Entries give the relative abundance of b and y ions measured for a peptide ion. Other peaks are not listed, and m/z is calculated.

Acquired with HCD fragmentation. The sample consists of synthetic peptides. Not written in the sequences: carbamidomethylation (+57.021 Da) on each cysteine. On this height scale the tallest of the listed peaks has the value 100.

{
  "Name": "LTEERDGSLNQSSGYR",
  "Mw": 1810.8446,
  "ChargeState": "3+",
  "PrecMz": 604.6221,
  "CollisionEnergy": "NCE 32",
  "ions": [[175.119,16,"y1"],[215.139,21,"b2"],[241.622,1,"y4^2"],[338.182,4,"y2"],[349.167,1,"y6^2"],[395.204,20,"y3"],[482.236,50,"y4"],[558.270,2,"b10^2"],[569.268,100,"y5"],[622.299,7,"b11^2"],[629.325,1,"b5"],[670.321,9,"y12^2"],[697.326,41,"y6"],[734.842,30,"y13^2"],[744.352,6,"b6"],[799.364,99,"y14^2"],[801.374,4,"b7"],[811.369,46,"y7"],[819.374,2,"b15^2"],[849.888,94,"y15^2"],[888.406,47,"b8"],[924.453,1,"y8"],[1001.490,29,"b9"],[1068.507,6,"y10"],[1115.533,20,"b10"],[1183.534,2,"y11"]]
}

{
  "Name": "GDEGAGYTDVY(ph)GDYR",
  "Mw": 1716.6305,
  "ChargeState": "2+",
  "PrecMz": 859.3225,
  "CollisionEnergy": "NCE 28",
  "ions": [[173.056,12,"b2"],[175.119,8,"y1"],[302.098,8,"b3"],[338.182,60,"y2"],[359.120,9,"b4"],[430.157,11,"b5"],[510.231,16,"y4"],[650.242,9,"b7"],[708.777,8,"y12^2"],[753.260,43,"y5"],[773.298,4,"y13^2"],[852.329,30,"y6"],[967.356,53,"y7"],[1068.403,100,"y8"],[1231.467,31,"y9"],[1288.488,86,"y10"],[1359.525,11,"y11"],[1416.547,11,"y12"]]
}

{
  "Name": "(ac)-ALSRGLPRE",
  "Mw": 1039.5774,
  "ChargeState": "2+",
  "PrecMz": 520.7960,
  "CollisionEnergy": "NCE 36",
  "ions": [[148.060,12,"y1"],[227.139,31,"b2"],[264.150,1,"b5^2"],[304.162,5,"y2"],[314.171,6,"b3"],[364.214,5,"y6^2"],[369.219,2,"b7^2"],[401.214,37,"y3"],[407.730,9,"y7^2"],[447.269,67,"b8^2"],[464.272,6,"y8^2"],[470.272,20,"b4"],[514.298,10,"y4"],[527.294,23,"b5"],[571.320,71,"y5"],[640.378,100,"b6"],[727.421,3,"y6"],[737.430,6,"b7"]]
}

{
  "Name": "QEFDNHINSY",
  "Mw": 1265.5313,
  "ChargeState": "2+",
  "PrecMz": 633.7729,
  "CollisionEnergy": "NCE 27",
  "ions": [[182.081,79,"y1"],[258.108,50,"b2"],[269.113,100,"y2"],[383.156,29,"y3"],[386.156,5,"b6^2"],[405.177,7,"b3"],[442.698,3,"b7^2"],[499.720,9,"b8^2"],[505.222,7,"y8^2"],[543.236,14,"b9^2"],[633.299,30,"y5"],[747.342,21,"y6"],[771.306,14,"b6"],[862.369,31,"y7"],[884.390,16,"b7"],[998.433,8,"b8"],[1009.437,60,"y8"],[1085.465,3,"b9"],[1138.480,11,"y9"]]
}

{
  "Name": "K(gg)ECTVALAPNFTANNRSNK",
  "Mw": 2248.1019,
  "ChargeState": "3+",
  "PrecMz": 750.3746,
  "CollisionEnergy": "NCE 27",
  "ions": [[147.113,6,"y1"],[261.156,12,"y2"],[372.188,17,"b2"],[402.189,6,"b6^2"],[452.733,3,"y8^2"],[458.731,4,"b7^2"],[504.289,3,"y4"],[526.268,6,"y9^2"],[532.218,10,"b3"],[583.289,3,"y10^2"],[618.332,3,"y5"],[631.815,100,"y11^2"],[633.266,7,"b4"],[667.334,33,"y12^2"],[723.876,10,"y13^2"],[732.334,26,"b5"],[759.395,37,"y14^2"],[803.372,39,"b6"],[808.929,15,"y15^2"],[859.453,22,"y16^2"],[904.460,20,"y8"],[916.456,18,"b7"],[939.468,53,"y17^2"],[987.493,49,"b8"],[1003.989,13,"y18^2"],[1051.528,12,"y9"],[1165.571,10,"y10"],[1262.624,43,"y11"],[1333.661,9,"y12"]]
}

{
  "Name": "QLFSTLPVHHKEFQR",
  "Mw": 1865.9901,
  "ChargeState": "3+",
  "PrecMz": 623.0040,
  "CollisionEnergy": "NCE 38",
  "ions": [[175.119,34,"y1"],[242.150,16,"b2"],[303.178,5,"y2"],[389.218,6,"b3"],[422.725,38,"y6^2"],[450.246,19,"y3"],[491.254,72,"y7^2"],[540.789,7,"y8^2"],[579.289,31,"y4"],[580.814,5,"b10^2"],[589.315,100,"y9^2"],[645.857,19,"y10^2"],[696.381,10,"y11^2"],[707.383,66,"y5"],[739.897,23,"y12^2"],[813.431,19,"y13^2"],[844.442,90,"y6"],[981.501,38,"y7"],[1080.570,15,"y8"],[1177.623,69,"y9"],[1290.707,3,"y10"]]
}

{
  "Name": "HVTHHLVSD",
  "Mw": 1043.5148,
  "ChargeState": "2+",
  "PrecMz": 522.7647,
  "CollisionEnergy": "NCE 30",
  "ions": [[221.077,11,"y2"],[237.135,23,"b2"],[306.654,65,"b5^2"],[320.145,6,"y3"],[363.196,100,"b6^2"],[412.730,63,"b7^2"],[456.246,17,"b8^2"],[475.241,16,"b4"],[570.288,9,"y5"],[612.300,15,"b5"],[707.347,4,"y6"],[725.384,11,"b6"],[808.395,18,"y7"],[907.463,7,"y8"]]
}

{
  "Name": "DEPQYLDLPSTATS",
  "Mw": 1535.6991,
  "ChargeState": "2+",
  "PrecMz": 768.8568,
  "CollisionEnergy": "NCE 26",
  "ions": [[106.050,2,"y1"],[207.098,34,"y2"],[245.077,10,"b2"],[278.135,3,"y3"],[342.130,2,"b3"],[379.182,4,"y4"],[466.214,2,"y5"],[470.188,14,"b4"],[563.267,100,"y6"],[633.251,24,"b5"],[676.351,33,"y7"],[746.336,20,"b6"],[791.378,8,"y8"],[861.362,14,"b7"],[904.462,6,"y9"],[974.447,34,"b8"],[1067.526,4,"y10"],[1071.499,1,"b9"],[1259.579,2,"b11"],[1292.637,2,"y12"],[1330.616,4,"b12"]]
}

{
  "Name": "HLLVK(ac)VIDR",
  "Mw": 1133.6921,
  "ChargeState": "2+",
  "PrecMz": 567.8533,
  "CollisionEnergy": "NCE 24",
  "ions": [[175.119,11,"y1"],[251.150,83,"b2"],[290.146,2,"y2"],[364.234,14,"b3"],[386.240,1,"y6^2"],[403.230,3,"y3"],[463.303,10,"b4"],[499.324,4,"y8^2"],[502.298,6,"y4"],[633.408,4,"b5"],[672.404,17,"y5"],[732.477,3,"b6"],[771.472,26,"y6"],[845.561,2,"b7"],[884.556,100,"y7"],[960.588,6,"b8"],[997.640,23,"y8"]]
}